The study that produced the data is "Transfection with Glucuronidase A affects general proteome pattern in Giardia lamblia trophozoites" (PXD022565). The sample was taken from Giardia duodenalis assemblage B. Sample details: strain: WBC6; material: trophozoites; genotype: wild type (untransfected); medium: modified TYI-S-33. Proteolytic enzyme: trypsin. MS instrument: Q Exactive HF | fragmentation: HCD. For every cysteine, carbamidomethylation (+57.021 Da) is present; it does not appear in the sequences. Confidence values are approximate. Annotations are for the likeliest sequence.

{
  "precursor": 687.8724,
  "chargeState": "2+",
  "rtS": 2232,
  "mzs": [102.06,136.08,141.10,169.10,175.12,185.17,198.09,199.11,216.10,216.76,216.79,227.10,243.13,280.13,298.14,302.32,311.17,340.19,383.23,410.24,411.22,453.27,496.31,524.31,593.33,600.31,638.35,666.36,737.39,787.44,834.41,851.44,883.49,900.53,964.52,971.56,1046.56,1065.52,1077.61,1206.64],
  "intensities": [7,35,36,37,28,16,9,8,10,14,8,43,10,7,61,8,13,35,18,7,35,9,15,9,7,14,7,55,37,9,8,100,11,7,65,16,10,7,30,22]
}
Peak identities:
y1 +R 175.12
y6 666.36
y7 +A 737.39
y8 +N 851.44
y9 +L 964.52
y10 +L 1077.61
y11 +E 1206.64
b2 +AP 169.10
b3 +E 298.14
b4 +L 411.22
b5 +L 524.31
b6 +N 638.35
y8-17 834.41
b3-18 280.13
a2 141.10
a4 383.23
a5 496.31
GGT-18 internal 198.09
PE-28 internal 199.11
GGT internal 216.10
PE internal 227.10
EL internal 243.13
PEL internal 340.19
PELL internal 453.27
immonium E 102.06
immonium Y 136.08
Candidates, best first:
  APELLNAGGTLYR (99%)
Modified residues: none | Elemental formula: C61H99N17O19 | Monoisotopic mass: 1373.7303 Da | Bonds covered: 7 of 12 | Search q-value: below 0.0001